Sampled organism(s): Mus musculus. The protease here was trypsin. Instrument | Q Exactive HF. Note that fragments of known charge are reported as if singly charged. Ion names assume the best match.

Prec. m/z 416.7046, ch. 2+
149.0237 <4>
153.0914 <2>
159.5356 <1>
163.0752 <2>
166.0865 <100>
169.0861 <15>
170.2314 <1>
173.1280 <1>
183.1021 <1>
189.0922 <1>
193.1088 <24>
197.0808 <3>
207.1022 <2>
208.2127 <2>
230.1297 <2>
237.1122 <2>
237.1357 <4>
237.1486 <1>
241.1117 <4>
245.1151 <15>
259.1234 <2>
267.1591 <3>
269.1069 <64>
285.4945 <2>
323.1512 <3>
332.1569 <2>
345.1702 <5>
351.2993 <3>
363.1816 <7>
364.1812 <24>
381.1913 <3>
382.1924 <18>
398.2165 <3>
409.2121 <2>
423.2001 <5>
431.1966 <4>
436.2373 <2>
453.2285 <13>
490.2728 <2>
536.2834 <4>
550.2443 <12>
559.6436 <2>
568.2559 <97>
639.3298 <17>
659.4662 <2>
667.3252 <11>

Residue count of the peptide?
7 residues long.

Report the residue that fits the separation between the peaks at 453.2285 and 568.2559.
The difference is 115.0274, which corresponds to aspartate (D), residue mass 115.0269.

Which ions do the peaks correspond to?
166.0865 (y1+ +F) | 269.1069 (b2+ +HM) | 382.1924 (b3+ +L) | 453.2285 (b4+ +A) | 568.2559 (b5+ +D) | 667.3252 (b6+ +V) | 364.1812 (b3-H2O+) | 550.2443 (b5-H2O+) | 241.1117 (a2+) | 639.3298 (a6+) | 431.1966 (MLAD internal)

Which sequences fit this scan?
HMLADVF
How sure: 95%

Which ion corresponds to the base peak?
m/z 166.0865 represents y1+, namely the last residue (F), charge 1+.

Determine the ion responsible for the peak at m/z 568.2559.
m/z 568.2559 = b5+; the first 5 residues (HMLAD), charge 1+.

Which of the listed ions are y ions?
y1.

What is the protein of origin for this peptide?
Translin-associated protein X (Tsnax, Q9QZE7), residues 270 to 276.